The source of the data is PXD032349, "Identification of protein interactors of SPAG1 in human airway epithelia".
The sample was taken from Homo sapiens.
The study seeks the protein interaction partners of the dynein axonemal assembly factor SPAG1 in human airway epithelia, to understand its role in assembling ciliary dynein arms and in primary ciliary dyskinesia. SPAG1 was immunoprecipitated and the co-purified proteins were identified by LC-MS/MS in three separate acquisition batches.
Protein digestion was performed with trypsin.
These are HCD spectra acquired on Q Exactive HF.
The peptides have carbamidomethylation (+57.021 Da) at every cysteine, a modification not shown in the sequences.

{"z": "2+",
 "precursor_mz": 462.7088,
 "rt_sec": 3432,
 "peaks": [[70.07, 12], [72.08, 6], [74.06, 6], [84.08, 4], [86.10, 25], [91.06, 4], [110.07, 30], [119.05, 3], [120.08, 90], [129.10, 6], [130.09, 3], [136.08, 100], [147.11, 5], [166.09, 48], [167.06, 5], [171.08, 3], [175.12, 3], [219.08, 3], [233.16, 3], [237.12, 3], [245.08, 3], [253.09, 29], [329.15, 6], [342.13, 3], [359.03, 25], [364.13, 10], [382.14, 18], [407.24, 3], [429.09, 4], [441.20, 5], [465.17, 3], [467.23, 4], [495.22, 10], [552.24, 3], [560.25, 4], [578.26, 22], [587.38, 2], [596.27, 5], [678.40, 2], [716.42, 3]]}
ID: HDELTYF (99%)
Modifications: none
Elemental formula: C43H57N9O14
Calculated mass: 923.4025 Da
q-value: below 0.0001
Protein: Cystatin-B (CSTB, P04080)
Taxon: Homo sapiens
Order not shown by the fragments: H1-D2
Peak identities: {"y1": 166.09, "y2": 329.15, "b2": 253.09, "b3": 382.14, "b4": 495.22, "b5": 596.27, "b3-H2O": 364.13, "b5-H2O": 578.26, "a4": 467.23, "internal-DE": 245.08, "T immonium": 74.06, "L/I immonium": 86.10, "H immonium": 110.07, "F immonium": 120.08, "Y immonium": 136.08}